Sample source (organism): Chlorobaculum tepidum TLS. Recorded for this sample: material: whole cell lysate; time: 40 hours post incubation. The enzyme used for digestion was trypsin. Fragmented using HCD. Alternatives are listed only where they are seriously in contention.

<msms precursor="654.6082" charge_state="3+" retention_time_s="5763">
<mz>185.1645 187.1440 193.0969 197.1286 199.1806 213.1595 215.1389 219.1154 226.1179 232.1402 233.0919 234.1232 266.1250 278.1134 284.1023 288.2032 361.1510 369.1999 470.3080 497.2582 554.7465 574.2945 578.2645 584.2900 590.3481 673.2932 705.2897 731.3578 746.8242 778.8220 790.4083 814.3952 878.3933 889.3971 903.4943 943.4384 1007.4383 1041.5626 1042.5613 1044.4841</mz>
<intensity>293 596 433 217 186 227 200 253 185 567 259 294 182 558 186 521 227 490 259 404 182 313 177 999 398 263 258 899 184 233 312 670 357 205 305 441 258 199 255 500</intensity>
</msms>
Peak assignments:
y2: 232.14
y3: 369.20
y4: 497.26
y5: 584.29
y6: 731.36
y7: 878.39
y8: 1007.44
y9²⁺: 554.75
y12²⁺: 705.29
y13²⁺: 778.82
y7-CH4SO: 814.40
y8-CH4SO: 943.44
y9-CH4SO: 1044.48
y12-CH4SO²⁺: 673.29
y13-CH4SO²⁺: 746.82
Sequences that fit: {"AGYNFGDETEM[+15.9949]FSQHGR": 0.99}
Mods: oxidation on M11
Chemical formula: C83H116N24O30S
Theoretical neutral mass: 1960.8010 Da
Mass error: +0.9 ppm
Explained intensity: 48%
Cleavages seen: 10 of 16
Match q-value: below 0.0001
From protein: Alpha oxoglutarate ferredoxin oxidoreductase, alpha subunit (CT0163, Q8KG07)
Organism: Chlorobaculum tepidum